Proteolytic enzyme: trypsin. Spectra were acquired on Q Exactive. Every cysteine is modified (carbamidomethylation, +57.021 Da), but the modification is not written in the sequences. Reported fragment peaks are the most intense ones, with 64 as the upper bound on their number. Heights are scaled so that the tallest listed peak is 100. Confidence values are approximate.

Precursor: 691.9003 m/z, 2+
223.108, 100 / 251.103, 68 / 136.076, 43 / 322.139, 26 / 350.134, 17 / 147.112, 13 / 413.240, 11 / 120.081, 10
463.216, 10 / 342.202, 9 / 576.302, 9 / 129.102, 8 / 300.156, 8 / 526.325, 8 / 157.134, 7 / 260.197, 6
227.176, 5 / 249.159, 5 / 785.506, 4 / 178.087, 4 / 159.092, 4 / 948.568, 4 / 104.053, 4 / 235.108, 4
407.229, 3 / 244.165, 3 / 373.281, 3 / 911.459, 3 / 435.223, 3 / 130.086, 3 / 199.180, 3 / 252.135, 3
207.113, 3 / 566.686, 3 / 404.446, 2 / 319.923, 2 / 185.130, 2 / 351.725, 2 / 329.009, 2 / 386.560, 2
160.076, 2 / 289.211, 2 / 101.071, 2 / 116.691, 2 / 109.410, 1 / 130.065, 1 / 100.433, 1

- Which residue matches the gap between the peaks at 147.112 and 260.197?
  Observed difference: 113.085. Matching residue: leucine or isoleucine (L/I). Residue mass: 113.084.

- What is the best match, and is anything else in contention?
  SYALYADLLLLK - 99%

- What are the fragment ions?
  223.108 a2+
251.103 b2+
136.076 Y immonium
322.139 b3+
350.134 internal YAD
147.112 y1+
413.240 internal ADLL
463.216 internal LYAD
342.202 internal DLL
129.102 y1-H2O+
300.156 internal ADL
157.134 internal AL-CO
260.197 y2+
227.176 internal LL
785.506 y7+
948.568 y8+
235.108 internal YA
407.229 a4+
373.281 y3+
435.223 b4+
130.086 y1-NH3+
199.180 internal LL-CO
207.113 internal YA-CO
185.130 internal AL

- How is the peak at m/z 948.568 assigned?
  Ion: y8+. m/z: 948.568. Corresponds to the last 8 residues (YADLLLLK), charge 1+.

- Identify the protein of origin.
  Tetratricopeptide repeat protein (FUT82_04095, A0A0B7GWY1, Treponema phagedenis), residues 82 to 93.

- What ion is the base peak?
  At m/z 223.108: a2+, corresponding to the first 2 residues (SY), charge 1+, minus CO.

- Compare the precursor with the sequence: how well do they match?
  From the calculated m/z, 691.9001, an error of +0.2 ppm follows.